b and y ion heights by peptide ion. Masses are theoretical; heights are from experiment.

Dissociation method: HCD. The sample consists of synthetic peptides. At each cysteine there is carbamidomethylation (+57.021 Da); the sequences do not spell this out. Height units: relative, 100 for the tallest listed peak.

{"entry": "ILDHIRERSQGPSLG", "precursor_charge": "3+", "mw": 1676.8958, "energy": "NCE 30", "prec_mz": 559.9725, "mz_array": [189.123, 227.175, 600.328, 624.844, 653.355, 668.858, 726.371, 745.397, 782.913, 801.939], "intensity_array": [9, 5, 3, 2, 16, 13, 53, 100, 41, 9], "ion": ["y2", "b2", "y11^2+", "b10^2+", "b11^2+", "y12^2+", "y13^2+", "b13^2+", "y14^2+", "b14^2+"]}

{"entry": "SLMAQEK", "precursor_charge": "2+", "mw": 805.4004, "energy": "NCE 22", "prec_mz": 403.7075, "mz_array": [147.113, 201.123, 276.155, 303.649, 332.164, 360.191, 404.214, 475.251, 606.292, 719.376], "intensity_array": [1, 25, 2, 5, 2, 4, 10, 21, 100, 2], "ion": ["y1", "b2", "y2", "y5^2+", "b3", "y6^2+", "y3", "y4", "y5", "y6"]}

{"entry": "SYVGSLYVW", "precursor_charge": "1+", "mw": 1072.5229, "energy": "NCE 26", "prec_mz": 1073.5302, "mz_array": [205.097, 251.103, 304.166, 350.171, 407.193, 467.229, 494.225, 580.313, 607.309, 667.345, 724.366, 770.372, 823.435, 869.440], "intensity_array": [8, 10, 17, 13, 23, 11, 20, 7, 69, 1, 20, 100, 23, 59], "ion": ["y1", "b2", "y2", "b3", "b4", "y3", "b5", "y4", "b6", "y5", "y6", "b7", "y7", "b8"]}

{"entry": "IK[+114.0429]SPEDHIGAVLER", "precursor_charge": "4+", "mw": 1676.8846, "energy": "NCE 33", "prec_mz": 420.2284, "mz_array": [175.119, 209.126, 258.661, 304.162, 356.229, 412.551, 417.246, 443.261, 461.225, 505.275, 516.314, 517.767, 546.278, 569.796, 581.796, 587.351, 618.323, 644.373, 661.839, 757.457, 784.384, 894.516, 921.442, 1009.543, 1138.585], "intensity_array": [38, 8, 1, 63, 14, 3, 100, 12, 33, 3, 9, 10, 35, 3, 17, 5, 14, 40, 6, 12, 9, 4, 6, 2, 1], "ion": ["y1", "y3^2+", "y4^2+", "y2", "b2", "y11^3+", "y3", "b3", "b7^2+", "y9^2+", "y4", "b8^2+", "b9^2+", "y10^2+", "b10^2+", "y5", "y11^2+", "y6", "y12^2+", "y7", "b6", "y8", "b7", "y9", "y10"]}

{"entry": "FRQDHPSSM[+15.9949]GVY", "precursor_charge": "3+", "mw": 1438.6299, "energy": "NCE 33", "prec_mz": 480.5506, "mz_array": [182.081, 274.135, 304.177, 342.664, 391.191, 434.707, 478.223, 547.262, 551.740, 572.238, 580.251, 629.785, 684.321, 781.374, 868.406, 1159.495], "intensity_array": [75, 1, 2, 13, 7, 21, 41, 46, 37, 3, 74, 3, 100, 2, 3, 3], "ion": ["y1", "b4^2+", "b2", "b5^2+", "b6^2+", "b7^2+", "b8^2+", "b4", "b9^2+", "y5", "b10^2+", "b11^2+", "b5", "b6", "b7", "b10"]}

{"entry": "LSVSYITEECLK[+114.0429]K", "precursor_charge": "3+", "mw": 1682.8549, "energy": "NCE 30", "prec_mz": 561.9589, "mz_array": [147.113, 201.123, 331.686, 389.251, 396.208, 502.335, 511.253, 550.287, 567.795, 649.326, 662.365, 663.371, 692.842, 742.377, 764.419, 785.893, 791.408, 920.451, 1021.498, 1022.504, 1134.582, 1297.646, 1384.678], "intensity_array": [19, 41, 3, 25, 2, 20, 15, 13, 16, 15, 40, 12, 26, 18, 2, 16, 49, 40, 100, 39, 24, 5, 6], "ion": ["y1", "b2", "y4^2+", "y2", "y5^2+", "y3", "y7^2+", "b5", "y8^2+", "y9^2+", "y4", "b6", "y10^2+", "y11^2+", "b7", "y12^2+", "y5", "y6", "y7", "b9", "y8", "y9", "y10"]}

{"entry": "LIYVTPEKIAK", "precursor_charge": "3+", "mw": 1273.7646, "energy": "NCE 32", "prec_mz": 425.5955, "mz_array": [147.113, 218.150, 227.175, 331.234, 343.216, 390.239, 393.740, 443.274, 459.329, 524.805, 588.372, 685.424, 786.472, 885.540, 1048.604], "intensity_array": [22, 14, 22, 14, 42, 3, 29, 2, 25, 7, 15, 100, 81, 22, 3], "ion": ["y1", "y2", "b2", "y3", "y6^2+", "b3", "y7^2+", "y8^2+", "y4", "y9^2+", "y5", "y6", "y7", "y8", "y9"]}

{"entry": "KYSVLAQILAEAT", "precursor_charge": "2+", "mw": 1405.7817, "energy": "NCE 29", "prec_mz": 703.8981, "mz_array": [120.066, 191.103, 292.166, 320.145, 331.697, 379.198, 391.182, 395.727, 452.269, 478.266, 504.266, 508.811, 544.329, 591.350, 608.850, 617.350, 644.369, 662.387, 745.409, 790.446, 816.446, 903.530, 929.530, 1016.614, 1087.651, 1216.694, 1287.731], "intensity_array": [40, 64, 7, 14, 2, 5, 9, 21, 47, 16, 6, 47, 27, 30, 16, 4, 8, 27, 3, 65, 3, 100, 2, 63, 53, 43, 6], "ion": ["y1", "y2", "b2", "y3", "b6^2+", "b3", "y4", "b7^2+", "b8^2+", "b4", "y5", "b9^2+", "b10^2+", "b5", "b11^2+", "y6", "b12^2+", "b6", "y7", "b7", "y8", "b8", "y9", "b9", "b10", "b11", "b12"]}